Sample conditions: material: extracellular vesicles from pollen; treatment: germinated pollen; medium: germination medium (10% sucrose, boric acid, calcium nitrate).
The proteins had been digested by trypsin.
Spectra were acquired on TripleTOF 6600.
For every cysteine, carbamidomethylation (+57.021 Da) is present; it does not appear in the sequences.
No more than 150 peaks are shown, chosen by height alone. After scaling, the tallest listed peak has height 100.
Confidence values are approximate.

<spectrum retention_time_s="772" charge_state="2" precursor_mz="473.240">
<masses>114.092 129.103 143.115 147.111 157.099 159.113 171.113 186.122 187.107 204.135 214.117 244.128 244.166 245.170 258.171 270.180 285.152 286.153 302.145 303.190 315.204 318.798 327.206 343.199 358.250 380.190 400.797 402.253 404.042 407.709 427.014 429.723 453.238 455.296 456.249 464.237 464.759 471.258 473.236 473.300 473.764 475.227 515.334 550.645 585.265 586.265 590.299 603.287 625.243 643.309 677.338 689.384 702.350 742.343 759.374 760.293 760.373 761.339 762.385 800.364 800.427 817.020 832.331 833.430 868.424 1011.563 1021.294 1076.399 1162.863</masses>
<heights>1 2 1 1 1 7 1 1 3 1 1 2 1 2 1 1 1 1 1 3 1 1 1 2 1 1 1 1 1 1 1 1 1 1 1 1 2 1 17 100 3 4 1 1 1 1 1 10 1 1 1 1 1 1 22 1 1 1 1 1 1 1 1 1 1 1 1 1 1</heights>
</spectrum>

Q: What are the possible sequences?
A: SVGVQGDQR, very strong, 99%

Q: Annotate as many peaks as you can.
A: {"759.374": "y7+", "603.287": "y5+", "159.113": "a2+", "475.227": "y4+", "187.107": "b2+", "343.199": "b4+", "244.128": "b3+", "129.103": "int VG-CO", "315.204": "a4+", "702.350": "y6+", "464.237": "parent-H2O++", "380.190": "y7++", "302.145": "y5++", "760.373": "y7+ iso1", "586.265": "y5-NH3+", "742.343": "y7-NH3+", "157.099": "int VG", "585.265": "y5-H2O+", "453.238": "b5-H2O+", "471.258": "b5+", "643.309": "b7+", "429.723": "y8++"}

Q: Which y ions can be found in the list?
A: y4, y5, y6, y7 and y8.

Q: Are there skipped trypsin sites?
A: Missed sites: 0.